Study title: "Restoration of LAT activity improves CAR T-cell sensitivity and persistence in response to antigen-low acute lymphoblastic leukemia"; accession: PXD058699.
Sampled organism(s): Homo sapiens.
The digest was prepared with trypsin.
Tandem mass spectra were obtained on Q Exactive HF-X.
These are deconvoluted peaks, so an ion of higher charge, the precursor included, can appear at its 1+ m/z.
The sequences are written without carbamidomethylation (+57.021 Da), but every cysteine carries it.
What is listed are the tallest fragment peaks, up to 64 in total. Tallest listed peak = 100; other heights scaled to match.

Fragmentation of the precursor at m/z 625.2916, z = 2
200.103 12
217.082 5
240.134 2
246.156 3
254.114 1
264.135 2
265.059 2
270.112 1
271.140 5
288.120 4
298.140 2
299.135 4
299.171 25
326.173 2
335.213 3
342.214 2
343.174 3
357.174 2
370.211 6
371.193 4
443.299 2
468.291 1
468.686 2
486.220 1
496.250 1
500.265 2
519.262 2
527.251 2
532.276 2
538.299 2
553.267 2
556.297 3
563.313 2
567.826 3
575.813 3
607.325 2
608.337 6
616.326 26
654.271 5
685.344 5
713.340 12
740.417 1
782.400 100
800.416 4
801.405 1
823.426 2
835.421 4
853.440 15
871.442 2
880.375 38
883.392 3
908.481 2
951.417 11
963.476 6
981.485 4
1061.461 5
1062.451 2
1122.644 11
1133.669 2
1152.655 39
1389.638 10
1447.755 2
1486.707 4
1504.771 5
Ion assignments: 246.16 [y2 +AR], 616.33 [y5 +PCI], 880.38 [y7 +PS[Phospho]], 951.42 [y8 +A], 299.17 [b3 +VAQ], 370.21 [b4 +A], 342.21 [y3-17], 685.34 [y6-98], 343.17 [y6-98(2+)], 782.40 [y7-98], 853.44 [y8-98], 981.49 [y9-98], 1061.46 [y9-18], 1062.45 [y9-17], 200.10 [AQ internal], 265.06 [PS[Phospho] internal], 271.14 [AQA internal]
Interpretation: VAQAPS[Phospho]PCIAR
ID confidence: 99%
Mods: phosphorylation on S6; Elemental formula: C49H85N16O18PS; Monoisotopic mass: 1248.5686 Da; Intensity explained: 59%; Bonds covered: 4 of 10; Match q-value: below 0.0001; Organism: Homo sapiens; Stretches of unproven order: V1-Q3, P5-S6, P7-I9, A10-R11